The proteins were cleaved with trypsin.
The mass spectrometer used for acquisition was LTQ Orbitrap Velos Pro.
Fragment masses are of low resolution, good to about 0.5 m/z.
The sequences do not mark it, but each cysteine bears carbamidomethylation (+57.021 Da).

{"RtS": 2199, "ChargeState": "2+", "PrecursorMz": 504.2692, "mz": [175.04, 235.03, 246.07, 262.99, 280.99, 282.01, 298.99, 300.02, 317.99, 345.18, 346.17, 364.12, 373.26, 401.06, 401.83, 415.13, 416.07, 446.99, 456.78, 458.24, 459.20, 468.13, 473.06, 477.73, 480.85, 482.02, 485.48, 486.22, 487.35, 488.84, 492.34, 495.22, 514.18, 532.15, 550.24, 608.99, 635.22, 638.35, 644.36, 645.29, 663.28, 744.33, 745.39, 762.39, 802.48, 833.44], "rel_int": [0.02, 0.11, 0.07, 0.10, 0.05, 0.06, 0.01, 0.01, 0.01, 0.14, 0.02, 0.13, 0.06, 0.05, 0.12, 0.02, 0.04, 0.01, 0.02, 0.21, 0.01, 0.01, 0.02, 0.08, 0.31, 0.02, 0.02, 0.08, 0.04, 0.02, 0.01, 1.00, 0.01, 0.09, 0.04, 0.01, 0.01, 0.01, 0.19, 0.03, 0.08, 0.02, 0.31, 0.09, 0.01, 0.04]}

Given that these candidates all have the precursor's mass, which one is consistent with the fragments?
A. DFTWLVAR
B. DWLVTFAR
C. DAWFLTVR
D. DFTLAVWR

Candidate A, DFTWLVAR. The number of matched b and y ions is 14 for A, 7 for B, 6 for C and 9 for D.

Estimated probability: 99%
Peak identities:
175.04	y1
235.03	a2
262.99	b2
345.18	y3
364.12	b3
373.26	y6++
458.24	y4
459.20	y4 isotope
495.22	precursor-H2O++
532.15	b4-H2O
550.24	b4
644.36	y5
663.28	b5
744.33	b6-H2O
745.39	y6
762.39	b6
833.44	b7